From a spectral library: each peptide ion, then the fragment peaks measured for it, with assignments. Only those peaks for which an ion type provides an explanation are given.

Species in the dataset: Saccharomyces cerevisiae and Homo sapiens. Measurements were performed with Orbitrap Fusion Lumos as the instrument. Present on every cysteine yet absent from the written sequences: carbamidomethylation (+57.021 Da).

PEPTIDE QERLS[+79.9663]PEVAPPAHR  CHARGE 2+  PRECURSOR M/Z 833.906
175.119; I=91 [y1]
312.178; I=13 [y2]
397.183; I=12 [b3-NH3]
414.210; I=27 [b3]
480.270; I=14 [y4]
499.301; I=11 [a4]
527.296; I=18 [b4]
560.296; I=21 [y5-NH3]
577.323; I=125 [y5]
578.314; I=33 [y11-H3PO4++]
596.318; I=198 [b5-H3PO4]
648.359; I=75 [y6]
656.367; I=41 [y12-H3PO4++]
677.267; I=15 [b5-NH3]
705.357; I=20 [y12++]
720.893; I=12 [y13-H3PO4++]
747.428; I=43 [y7]
784.920; I=999 [precursor-H3PO4++]
822.414; I=19 [b7-H3PO4]
824.903; I=122 [precursor-H2O++]
825.398; I=309 [precursor-NH3++]
903.365; I=14 [b7-NH3]
921.483; I=13 [b8-H3PO4]
955.511; I=12 [y9-H2O]
956.498; I=13 [y9-NH3]
973.525; I=322 [y9]
992.520; I=30 [b9-H3PO4]
1002.435; I=21 [b8-NH3]
1042.547; I=26 [y10-H3PO4]
1073.470; I=23 [b9-NH3]
1090.499; I=16 [b9]
1155.631; I=31 [y11-H3PO4]
1257.663; I=15 [b12-H3PO4]
1394.721; I=30 [b13-H3PO4]
Certainty: 99%

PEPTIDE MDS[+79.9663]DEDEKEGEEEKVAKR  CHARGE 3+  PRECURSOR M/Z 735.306
175.119; I=301 [y1]
219.080; I=73 [a2]
227.067; I=69 [int(DE-H2O)]
241.083; I=93 [int(EE-H2O)]
245.078; I=395 [int(DE)]
247.076; I=145 [b2]
259.093; I=92 [int(EE)]
316.097; I=96 [b3-H3PO4]
374.252; I=230 [y3]
421.250; I=66 [y7-H2O++]
431.125; I=67 [b4-H3PO4]
473.321; I=294 [y4]
523.287; I=183 [y9++]
587.809; I=110 [y10++]
601.416; I=220 [y5]
651.857; I=143 [y11++]
653.296; I=117 [y16+++]
702.650; I=999 [precursor-H3PO4+++]
707.372; I=96 [y12-H2O++]
716.377; I=250 [y12++]
730.459; I=164 [y6]
773.891; I=241 [y13++]
829.407; I=107 [y14-H2O++]
838.411; I=177 [y14++]
859.501; I=150 [y7]
895.926; I=172 [y15++]
930.436; I=224 [y16-H3PO4++]
987.950; I=811 [y17-H3PO4++]
1045.565; I=280 [y9]
1174.607; I=218 [y10]
Certainty: 99%

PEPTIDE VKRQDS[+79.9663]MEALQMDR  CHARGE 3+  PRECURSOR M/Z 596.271
175.119; I=400 [y1]
290.146; I=143 [y2]
314.183; I=137 [b5++]
414.215; I=166 [b7-H3PO4++]
421.188; I=443 [y3]
478.736; I=307 [b8-H3PO4++]
514.254; I=265 [b9-H3PO4++]
527.724; I=83 [b8++]
532.222; I=225 [y4-NH3]
549.247; I=999 [y4]
563.246; I=157 [b9++]
563.615; I=397 [precursor-H3PO4+++]
570.799; I=134 [b10-H3PO4++]
627.360; I=101 [b5]
662.331; I=764 [y5]
696.380; I=136 [b6-H3PO4]
731.337; I=103 [y12-H3PO4++]
733.368; I=836 [y6]
795.382; I=126 [y13-H3PO4++]
827.424; I=97 [b7-H3PO4]
862.410; I=285 [y7]
956.464; I=141 [b8-H3PO4]
1027.499; I=168 [b9-H3PO4]
Certainty: 99%

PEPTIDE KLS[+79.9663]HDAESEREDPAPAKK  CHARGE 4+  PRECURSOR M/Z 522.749
169.098; I=83 [int(PA)]
200.140; I=77 [int(AK)]
222.153; I=140 [y4++]
275.209; I=140 [y2]
282.151; I=163 [b5-H3PO4++]
297.193; I=272 [int(PAK)]
306.199; I=124 [y6++]
317.670; I=124 [b6-H3PO4++]
322.627; I=95 [b5-NH3++]
331.140; I=130 [b5++]
346.246; I=81 [y3]
382.191; I=84 [b7-H3PO4++]
425.289; I=74 [y4-H2O]
443.299; I=999 [y4]
448.268; I=88 [b4-H3PO4]
493.205; I=299 [b12+++]
498.257; I=316 [precursor-H3PO4++++]
498.508; I=292 [precursor-H3PO4++++ iso1]
514.337; I=59 [y5]
518.496; I=147 [precursor-NH3++++]
518.746; I=112 [precursor-NH3++++ iso1]
525.556; I=60 [b13+++]
611.390; I=508 [y6]
614.323; I=189 [y11++]
678.843; I=263 [y12++]
690.315; I=582 [b12-H3PO4++]
714.361; I=155 [y13++]
730.792; I=188 [b12-NH3++]
738.840; I=133 [b13-H3PO4++]
739.304; I=543 [b12++]
771.873; I=74 [y14++]
774.359; I=212 [b14-H3PO4++]
787.829; I=97 [b13++]
814.838; I=55 [b14-NH3++]
823.349; I=131 [b14++]
858.404; I=72 [b16-H3PO4++]
858.907; I=84 [b16-H3PO4++ iso1]
Certainty: 99%